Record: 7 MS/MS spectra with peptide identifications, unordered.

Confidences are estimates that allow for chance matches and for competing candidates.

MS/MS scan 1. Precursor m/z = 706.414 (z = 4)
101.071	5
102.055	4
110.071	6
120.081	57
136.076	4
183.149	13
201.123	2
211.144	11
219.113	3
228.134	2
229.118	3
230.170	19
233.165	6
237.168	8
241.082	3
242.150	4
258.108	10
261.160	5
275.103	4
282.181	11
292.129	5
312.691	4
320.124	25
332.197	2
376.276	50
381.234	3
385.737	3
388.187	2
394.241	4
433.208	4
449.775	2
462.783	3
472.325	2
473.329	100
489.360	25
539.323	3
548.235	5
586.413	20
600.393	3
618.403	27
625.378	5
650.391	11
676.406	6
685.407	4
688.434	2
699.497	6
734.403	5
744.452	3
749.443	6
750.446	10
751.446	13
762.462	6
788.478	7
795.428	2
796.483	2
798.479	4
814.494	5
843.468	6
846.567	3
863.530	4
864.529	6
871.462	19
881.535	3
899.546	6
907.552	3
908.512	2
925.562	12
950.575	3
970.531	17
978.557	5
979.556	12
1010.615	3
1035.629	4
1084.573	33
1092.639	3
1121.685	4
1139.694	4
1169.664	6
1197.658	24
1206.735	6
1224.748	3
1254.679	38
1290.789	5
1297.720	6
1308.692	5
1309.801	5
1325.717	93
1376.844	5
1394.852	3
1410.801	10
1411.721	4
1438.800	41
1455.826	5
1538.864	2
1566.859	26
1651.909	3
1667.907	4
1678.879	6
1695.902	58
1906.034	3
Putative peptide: (tmt)-YGNLGHVNIGAIQEPLAFILPK(tmt)
Probability: 99%
Alternative assignments: none close
Assignments:
* 376.276 = y1
* 473.329 = y2
* 237.168 = y2(2+)
* 586.413 = y3
* 699.497 = y4
* 846.567 = y5
* 734.403 = b5
* 871.462 = b6
* 970.531 = b7
* 1084.573 = b8
* 1197.658 = b9
* 1254.679 = b10
* 1325.717 = b11
* 1438.800 = b12
* 1566.859 = b13
* 1695.902 = b14
* 1906.034 = b16
* 1308.692 = b11-NH3
* 1678.879 = b14-NH3
* 843.468 = a6
* 1169.664 = a9
* 1297.720 = a11
* 1410.801 = a12
* 1538.864 = a13
* 1667.907 = a14
* 183.149 = internal PL-CO
* 211.144 = internal PL
* 219.113 = internal AF
* 228.134 = internal NL
* 233.165 = internal FI-CO
* 242.150 = internal IQ
* 258.108 = internal QE
* 261.160 = internal FI
* 282.181 = internal PLA
* 332.197 = internal LAF
* 101.071 = imm. Q
* 102.055 = imm. E
* 110.071 = imm. H
* 120.081 = imm. F
* 136.076 = imm. Y
* 230.170 = cleaved tag

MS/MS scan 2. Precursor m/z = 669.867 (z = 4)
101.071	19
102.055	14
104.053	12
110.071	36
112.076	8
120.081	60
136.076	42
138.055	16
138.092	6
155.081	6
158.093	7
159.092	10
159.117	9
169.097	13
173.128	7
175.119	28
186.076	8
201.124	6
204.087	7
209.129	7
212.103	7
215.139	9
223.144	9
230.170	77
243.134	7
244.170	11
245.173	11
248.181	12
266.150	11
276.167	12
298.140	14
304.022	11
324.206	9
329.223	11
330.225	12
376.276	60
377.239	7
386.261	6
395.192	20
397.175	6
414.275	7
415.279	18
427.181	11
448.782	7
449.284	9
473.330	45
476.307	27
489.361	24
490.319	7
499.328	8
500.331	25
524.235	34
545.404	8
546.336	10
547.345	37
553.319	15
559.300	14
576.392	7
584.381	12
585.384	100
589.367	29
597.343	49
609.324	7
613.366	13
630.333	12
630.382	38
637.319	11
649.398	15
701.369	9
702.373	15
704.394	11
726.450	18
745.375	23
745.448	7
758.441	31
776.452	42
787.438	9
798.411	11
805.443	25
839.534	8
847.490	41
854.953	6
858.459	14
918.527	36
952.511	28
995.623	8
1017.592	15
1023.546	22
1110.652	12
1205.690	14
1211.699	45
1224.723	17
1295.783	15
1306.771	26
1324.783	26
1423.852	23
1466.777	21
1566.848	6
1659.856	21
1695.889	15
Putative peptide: (tmt)-FVATQAAVPPAEELAFTDSLITR
Probability: 99%
Alternative assignments: none close
Assignments:
* 175.119 = y1
* 276.167 = y2
* 589.367 = y5
* 704.394 = y6
* 805.443 = y7
* 952.511 = y8
* 1023.546 = y9
* 1659.856 = y15
* 377.239 = b1
* 476.307 = b2
* 547.345 = b3
* 776.452 = b5
* 847.490 = b6
* 918.527 = b7
* 1017.592 = b8
* 1211.699 = b10
* 158.093 = y1-NH3
* 787.438 = y7-H2O
* 630.382 = b4-H2O
* 758.441 = b5-H2O
* 266.150 = internal PPA
* 298.140 = internal PAE
* 395.192 = internal PPAE
* 427.181 = internal PAEE
* 524.235 = internal PPAEE
* 637.319 = internal PPAEEL
* 101.071 = imm. Q
* 102.055 = imm. E
* 120.081 = imm. F
* 230.170 = cleaved tag

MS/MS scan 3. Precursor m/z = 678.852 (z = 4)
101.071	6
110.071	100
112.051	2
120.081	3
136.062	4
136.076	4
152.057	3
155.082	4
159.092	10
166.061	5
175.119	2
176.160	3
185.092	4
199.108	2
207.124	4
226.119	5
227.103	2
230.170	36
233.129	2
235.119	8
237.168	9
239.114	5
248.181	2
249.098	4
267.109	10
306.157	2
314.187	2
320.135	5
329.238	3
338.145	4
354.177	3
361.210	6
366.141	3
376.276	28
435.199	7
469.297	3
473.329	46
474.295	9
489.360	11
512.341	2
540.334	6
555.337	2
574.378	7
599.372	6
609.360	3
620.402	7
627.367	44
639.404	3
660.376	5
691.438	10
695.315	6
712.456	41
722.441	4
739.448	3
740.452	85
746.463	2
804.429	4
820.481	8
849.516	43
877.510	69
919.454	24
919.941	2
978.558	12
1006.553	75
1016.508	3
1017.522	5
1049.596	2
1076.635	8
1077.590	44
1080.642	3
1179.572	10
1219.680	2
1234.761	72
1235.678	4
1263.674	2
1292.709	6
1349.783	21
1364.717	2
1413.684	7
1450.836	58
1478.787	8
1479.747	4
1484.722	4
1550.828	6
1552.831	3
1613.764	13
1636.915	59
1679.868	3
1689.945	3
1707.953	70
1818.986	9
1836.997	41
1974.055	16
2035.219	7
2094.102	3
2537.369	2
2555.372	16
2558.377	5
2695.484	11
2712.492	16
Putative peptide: (tmt)-MLWGSDPYPHAEPQQATTPK(tmt)
Probability: 99%
Alternative assignments: none close
Assignments:
* 376.276 = y1
* 473.329 = y2
* 237.168 = y2(2+)
* 574.378 = y3
* 746.463 = y5
* 361.210 = b1
* 474.295 = b2
* 660.376 = b3
* 804.429 = b5
* 919.454 = b6
* 1016.508 = b7
* 1179.572 = b8
* 1413.684 = b10
* 1484.722 = b11
* 1613.764 = b12
* 919.941 = b14(2+)
* 1679.868 = y13-NH3
* 306.157 = internal PHA
* 320.135 = internal HAE-H2O
* 338.145 = internal HAE
* 354.177 = internal PQQ
* 435.199 = internal PHAE
* 695.315 = internal PYPHAE
* 101.071 = imm. Q
* 110.071 = imm. H
* 136.076 = imm. Y
* 159.092 = imm. W
* 230.170 = cleaved tag

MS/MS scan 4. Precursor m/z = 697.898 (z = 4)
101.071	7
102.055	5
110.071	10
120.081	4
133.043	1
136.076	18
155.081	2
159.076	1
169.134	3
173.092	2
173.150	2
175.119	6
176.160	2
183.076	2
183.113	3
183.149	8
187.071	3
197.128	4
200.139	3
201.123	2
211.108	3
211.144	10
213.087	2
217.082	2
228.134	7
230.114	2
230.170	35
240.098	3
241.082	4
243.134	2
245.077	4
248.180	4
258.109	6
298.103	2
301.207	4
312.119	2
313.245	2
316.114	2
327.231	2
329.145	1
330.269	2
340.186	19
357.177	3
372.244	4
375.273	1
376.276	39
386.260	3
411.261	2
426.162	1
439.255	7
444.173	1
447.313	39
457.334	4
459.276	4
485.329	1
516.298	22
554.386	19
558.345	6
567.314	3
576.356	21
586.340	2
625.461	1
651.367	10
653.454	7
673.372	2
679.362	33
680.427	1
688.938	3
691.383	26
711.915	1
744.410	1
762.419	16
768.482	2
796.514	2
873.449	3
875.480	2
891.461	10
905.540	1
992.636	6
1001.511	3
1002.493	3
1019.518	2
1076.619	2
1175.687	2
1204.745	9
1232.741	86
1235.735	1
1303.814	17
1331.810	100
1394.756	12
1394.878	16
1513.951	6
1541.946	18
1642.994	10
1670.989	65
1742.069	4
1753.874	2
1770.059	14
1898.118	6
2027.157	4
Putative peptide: (tmt)-AASGYPVK(tmt)VPLEVQEADEAK(tmt)
Probability: 99%
Alternative assignments: none close
Assignments:
* 376.276 = y1
* 447.313 = y2
* 576.356 = y3
* 691.383 = y4
* 762.419 = y5
* 891.461 = y6
* 1019.518 = y7
* 301.207 = b1
* 372.244 = b2
* 459.276 = b3
* 516.298 = b4
* 679.362 = b5
* 875.480 = b7
* 1232.741 = b8
* 1331.810 = b9
* 1541.946 = b11
* 1670.989 = b12
* 1770.059 = b13
* 1898.118 = b14
* 2027.157 = b15
* 558.345 = y3-H2O
* 673.372 = y4-H2O
* 744.410 = y5-H2O
* 873.449 = y6-H2O
* 1001.511 = y7-H2O
* 1002.493 = y7-NH3
* 651.367 = a5
* 1204.745 = a8
* 1303.814 = a9
* 1513.951 = a11
* 1642.994 = a12
* 1742.069 = a13
* 159.076 = internal AS
* 169.134 = internal PV-CO
* 183.149 = internal PL-CO
* 187.071 = internal AD
* 197.128 = internal PV
* 200.139 = internal VQ-CO
* 211.144 = internal PL
* 217.082 = internal DE-CO
* 228.134 = internal VQ
* 230.114 = internal QE-CO
* 240.098 = internal QE-H2O
* 243.134 = internal LE
* 245.077 = internal DE
* 258.109 = internal QE
* 298.103 = internal EAD-H2O
* 316.114 = internal EAD
* 329.145 = internal QEA
* 340.186 = internal PLE
* 357.177 = internal EVQ
* 439.255 = internal VPLE
* 444.173 = internal QEAD
* 457.334 = internal VK(tmt)
* 554.386 = internal PVK(tmt)
* 567.314 = internal PLEVQ
* 653.454 = internal PVK(tmt)V
* 101.071 = imm. Q
* 102.055 = imm. E
* 136.076 = imm. Y
* 230.170 = cleaved tag

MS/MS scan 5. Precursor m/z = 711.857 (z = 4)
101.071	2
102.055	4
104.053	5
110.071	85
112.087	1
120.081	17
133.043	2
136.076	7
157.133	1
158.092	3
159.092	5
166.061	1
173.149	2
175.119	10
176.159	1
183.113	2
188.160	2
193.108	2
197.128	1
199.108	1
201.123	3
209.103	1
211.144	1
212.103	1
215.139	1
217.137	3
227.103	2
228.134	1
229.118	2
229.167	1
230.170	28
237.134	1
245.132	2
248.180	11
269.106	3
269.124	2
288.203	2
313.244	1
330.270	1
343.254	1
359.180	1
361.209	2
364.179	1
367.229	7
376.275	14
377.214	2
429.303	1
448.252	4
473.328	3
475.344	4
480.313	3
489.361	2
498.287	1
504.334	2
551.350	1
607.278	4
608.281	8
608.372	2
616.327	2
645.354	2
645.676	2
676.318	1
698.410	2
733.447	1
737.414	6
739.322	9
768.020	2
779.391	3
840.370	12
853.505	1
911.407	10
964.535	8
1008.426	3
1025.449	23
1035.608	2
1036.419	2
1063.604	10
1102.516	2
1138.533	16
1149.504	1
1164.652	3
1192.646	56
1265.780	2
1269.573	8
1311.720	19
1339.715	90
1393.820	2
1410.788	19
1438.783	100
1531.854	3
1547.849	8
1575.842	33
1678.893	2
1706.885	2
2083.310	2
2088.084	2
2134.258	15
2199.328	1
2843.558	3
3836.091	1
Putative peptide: (tmt)-MMDK(tmt)VEFVHMLNATMC(cam)ATTR
Probability: 99%
Alternative assignments: none close
Assignments:
* 175.119 = y1
* 377.214 = y3
* 448.252 = y4
* 608.281 = y5
* 739.322 = y6
* 840.370 = y7
* 911.407 = y8
* 1025.449 = y9
* 1138.533 = y10
* 1269.573 = y11
* 361.209 = b1
* 607.278 = b3
* 964.535 = b4
* 1063.604 = b5
* 1192.646 = b6
* 1339.715 = b7
* 1438.783 = b8
* 1575.842 = b9
* 1706.885 = b10
* 158.092 = y1-NH3
* 1008.426 = y9-NH3
* 2088.084 = b14-H2O
* 1035.608 = a5
* 1164.652 = a6
* 1311.720 = a7
* 1410.788 = a8
* 1547.849 = a9
* 1678.893 = a10
* 201.123 = internal VE-CO
* 217.137 = internal ML-CO
* 228.134 = internal LN
* 229.118 = internal VE
* 237.134 = internal VH
* 245.132 = internal ML
* 269.106 = internal HM
* 733.447 = internal K(tmt)VEF
* 102.055 = imm. E
* 104.053 = imm. M
* 110.071 = imm. H
* 112.087 = imm. R-NH3
* 120.081 = imm. F
* 133.043 = imm. C(cam)
* 230.170 = cleaved tag

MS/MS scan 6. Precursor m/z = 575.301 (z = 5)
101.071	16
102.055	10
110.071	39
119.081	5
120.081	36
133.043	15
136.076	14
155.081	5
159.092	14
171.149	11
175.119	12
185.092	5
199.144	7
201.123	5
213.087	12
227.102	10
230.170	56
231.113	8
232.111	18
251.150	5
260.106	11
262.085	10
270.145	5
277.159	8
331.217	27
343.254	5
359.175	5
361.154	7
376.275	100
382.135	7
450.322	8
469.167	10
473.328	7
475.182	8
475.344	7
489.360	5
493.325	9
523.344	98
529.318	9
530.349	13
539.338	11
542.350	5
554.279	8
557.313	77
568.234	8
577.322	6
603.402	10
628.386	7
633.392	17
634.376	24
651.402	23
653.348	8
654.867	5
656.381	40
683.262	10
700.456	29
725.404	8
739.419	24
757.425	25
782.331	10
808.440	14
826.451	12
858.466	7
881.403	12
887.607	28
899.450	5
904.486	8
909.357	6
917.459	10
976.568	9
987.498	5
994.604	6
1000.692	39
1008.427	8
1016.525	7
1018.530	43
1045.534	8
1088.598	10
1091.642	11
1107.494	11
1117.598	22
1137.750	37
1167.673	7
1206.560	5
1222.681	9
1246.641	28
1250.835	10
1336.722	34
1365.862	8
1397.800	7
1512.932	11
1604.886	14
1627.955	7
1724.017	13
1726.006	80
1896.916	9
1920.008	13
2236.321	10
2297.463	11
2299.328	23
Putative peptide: (tmt)-TPEVTC(cam)VVVDVSHEDPEVQFK(tmt)
Probability: 99%
Alternative assignments: none close
Assignments:
* 376.275 = y1
* 523.344 = y2
* 651.402 = y3
* 976.568 = y6
* 331.217 = b1
* 557.313 = b3
* 656.381 = b4
* 757.425 = b5
* 917.459 = b6
* 1016.525 = b7
* 1896.916 = b15
* 633.392 = y3-H2O
* 634.376 = y3-NH3
* 739.419 = b5-H2O
* 899.450 = b6-H2O
* 529.318 = a3
* 628.386 = a4
* 359.175 = internal C(cam)VV
* 361.154 = internal VTC(cam)
* 382.135 = internal HED
* 469.167 = internal SHED
* 101.071 = imm. Q
* 102.055 = imm. E
* 110.071 = imm. H
* 120.081 = imm. F
* 133.043 = imm. C(cam)
* 230.170 = cleaved tag

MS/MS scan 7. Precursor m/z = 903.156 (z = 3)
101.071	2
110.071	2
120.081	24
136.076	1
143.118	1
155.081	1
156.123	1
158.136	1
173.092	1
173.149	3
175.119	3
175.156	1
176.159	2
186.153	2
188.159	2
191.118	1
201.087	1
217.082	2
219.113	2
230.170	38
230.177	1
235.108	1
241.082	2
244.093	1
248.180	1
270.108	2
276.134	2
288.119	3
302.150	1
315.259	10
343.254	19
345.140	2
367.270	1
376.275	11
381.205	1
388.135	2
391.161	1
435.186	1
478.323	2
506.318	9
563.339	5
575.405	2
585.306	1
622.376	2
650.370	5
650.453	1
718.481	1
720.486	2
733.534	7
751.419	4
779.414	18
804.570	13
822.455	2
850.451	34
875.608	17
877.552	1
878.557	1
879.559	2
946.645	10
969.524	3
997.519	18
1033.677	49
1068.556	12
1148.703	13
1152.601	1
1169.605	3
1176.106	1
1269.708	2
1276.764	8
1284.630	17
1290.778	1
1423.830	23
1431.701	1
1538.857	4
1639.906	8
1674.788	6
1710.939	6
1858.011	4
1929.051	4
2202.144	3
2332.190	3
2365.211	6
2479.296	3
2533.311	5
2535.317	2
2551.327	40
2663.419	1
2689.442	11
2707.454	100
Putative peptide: (tmt)-LYGSEAFATDFQDSAAAK(tmt)K(tmt)
Probability: 99%
Alternative assignments: none close
Assignments:
* 376.275 = y1
* 733.534 = y2
* 367.270 = y2(2+)
* 804.570 = y3
* 875.608 = y4
* 946.645 = y5
* 1033.677 = y6
* 1148.703 = y7
* 1276.764 = y8
* 1423.830 = y9
* 1538.857 = y10
* 1639.906 = y11
* 1710.939 = y12
* 1858.011 = y13
* 1929.051 = y14
* 2202.144 = y17
* 2365.211 = y18
* 343.254 = b1
* 506.318 = b2
* 563.339 = b3
* 650.370 = b4
* 779.414 = b5
* 850.451 = b6
* 997.519 = b7
* 1068.556 = b8
* 1169.605 = b9
* 1284.630 = b10
* 1431.701 = b11
* 1674.788 = b13
* 2332.190 = b18
* 315.259 = a1
* 478.323 = a2
* 622.376 = a4
* 751.419 = a5
* 822.455 = a6
* 969.524 = a7
* 2707.454 = parent
* 155.081 = internal AT-H2O
* 173.092 = internal AT
* 191.118 = internal AF-CO
* 201.087 = internal EA
* 217.082 = internal SE
* 219.113 = internal AF
* 244.093 = internal QD
* 270.108 = internal SEA-H2O
* 276.134 = internal FQ
* 288.119 = internal SEA
* 345.140 = internal GSEA
* 391.161 = internal DFQ
* 435.186 = internal SEAF
* 101.071 = imm. Q
* 120.081 = imm. F
* 136.076 = imm. Y
* 230.170 = cleaved tag

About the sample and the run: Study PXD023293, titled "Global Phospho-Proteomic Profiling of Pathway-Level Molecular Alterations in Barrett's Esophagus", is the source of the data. The sample comes from Homo sapiens. The proteins underwent trypsin digestion. Instrument for these spectra: Q Exactive HF-X. Fragments with a clear isotope pattern were recalculated as singly charged ions.